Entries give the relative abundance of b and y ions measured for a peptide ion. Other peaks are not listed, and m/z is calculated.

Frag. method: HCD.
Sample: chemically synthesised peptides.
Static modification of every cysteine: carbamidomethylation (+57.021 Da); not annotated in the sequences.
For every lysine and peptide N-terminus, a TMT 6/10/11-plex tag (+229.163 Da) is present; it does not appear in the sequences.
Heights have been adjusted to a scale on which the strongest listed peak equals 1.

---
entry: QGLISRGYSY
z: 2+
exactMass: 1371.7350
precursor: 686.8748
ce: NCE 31
masses: [182.081,269.113,358.229,415.250,432.177,442.779,471.290,528.334,552.822,596.338,641.418,645.299,728.450,732.331,845.415,958.499,1015.521]
heights: [0.17,0.46,0.65,0.19,0.04,0.50,0.08,0.55,0.20,0.52,0.74,0.05,0.24,0.16,0.25,0.14,1.00]
assignment: ["y1","y2","b1","b2","y3","b6^2+","b7^2+","b3","b8^2+","b9^2+","b4","y5","b5","y6","y7","y8","y9"]

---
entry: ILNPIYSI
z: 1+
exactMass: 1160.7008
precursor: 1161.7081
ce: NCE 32
masses: [219.134,343.254,382.197,456.338,570.381,592.334,667.434,706.377,780.518,943.581,1030.613]
heights: [0.02,0.43,0.03,0.43,1.00,0.08,0.20,0.01,0.36,0.22,0.11]
assignment: ["y2","b1","y3","b2","b3","y5","b4","y6","b5","b6","b7"]

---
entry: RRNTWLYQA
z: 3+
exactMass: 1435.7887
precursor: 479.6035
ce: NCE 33
masses: [218.114,328.711,379.235,472.275,528.817,610.349,674.378]
heights: [0.05,0.02,0.04,0.27,1.00,0.87,0.15]
assignment: ["y2","b3^2+","b4^2+","b5^2+","b6^2+","b7^2+","b8^2+"]